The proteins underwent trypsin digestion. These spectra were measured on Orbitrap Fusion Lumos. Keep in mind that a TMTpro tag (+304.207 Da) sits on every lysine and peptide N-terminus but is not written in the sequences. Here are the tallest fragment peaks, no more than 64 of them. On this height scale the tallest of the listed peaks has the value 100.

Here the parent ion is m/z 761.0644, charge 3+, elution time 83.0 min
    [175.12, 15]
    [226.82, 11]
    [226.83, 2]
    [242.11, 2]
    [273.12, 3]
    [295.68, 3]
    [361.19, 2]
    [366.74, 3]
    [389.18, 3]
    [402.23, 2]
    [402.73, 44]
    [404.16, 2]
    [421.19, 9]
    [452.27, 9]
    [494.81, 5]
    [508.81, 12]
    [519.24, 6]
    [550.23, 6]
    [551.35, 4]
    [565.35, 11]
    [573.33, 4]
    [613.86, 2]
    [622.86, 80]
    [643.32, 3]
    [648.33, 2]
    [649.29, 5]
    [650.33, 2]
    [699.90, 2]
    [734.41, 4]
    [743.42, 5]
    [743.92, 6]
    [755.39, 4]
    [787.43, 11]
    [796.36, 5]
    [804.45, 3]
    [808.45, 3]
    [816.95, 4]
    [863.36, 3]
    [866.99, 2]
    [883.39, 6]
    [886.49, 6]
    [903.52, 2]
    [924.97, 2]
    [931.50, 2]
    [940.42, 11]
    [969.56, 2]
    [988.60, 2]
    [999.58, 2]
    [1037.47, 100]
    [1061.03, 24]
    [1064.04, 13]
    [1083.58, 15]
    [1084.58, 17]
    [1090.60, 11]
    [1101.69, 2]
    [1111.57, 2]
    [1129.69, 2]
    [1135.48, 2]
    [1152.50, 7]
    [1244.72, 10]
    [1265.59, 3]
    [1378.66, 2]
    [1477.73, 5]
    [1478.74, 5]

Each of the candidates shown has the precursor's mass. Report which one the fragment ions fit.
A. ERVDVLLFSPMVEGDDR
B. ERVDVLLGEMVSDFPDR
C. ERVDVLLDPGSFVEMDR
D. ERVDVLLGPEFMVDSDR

ERVDVLLDPGSFVEMDR, choice C. Matching b and y ions: 13 for A, 15 for B, 25 for C and 13 for D.

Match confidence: very strong, 99%
Fragment ions:
y1: 175.12
y3: 421.19
y4: 550.23
y6: 796.36
y7: 883.39
y8: 940.42
y9: 1037.47
y9^2: 519.24
y10: 1152.50
y11: 1265.59
y12: 1378.66
y13: 1477.73
b2^2: 295.68
b4: 804.45
b4^2: 402.73
b5: 903.52
b5^2: 452.27
b6^2: 508.81
b7: 1129.69
b7^2: 565.35
b8: 1244.72
b8^2: 622.86
b10^2: 699.90
b11^2: 743.42
b12^2: 816.95
y2-NH3: 273.12
y3-NH3: 404.16
y10-NH3: 1135.48
b2-NH3: 573.33
b4-NH3: 787.43
b5-NH3: 886.49
b6-NH3: 999.58
b8-H2O^2: 613.86
b11-H2O^2: 734.41
a7: 1101.69
p-NH3^3: 755.39
int. PGS: 242.11
int. PGSF: 389.18
b11^2 iso1: 743.92
y13 iso1: 1478.74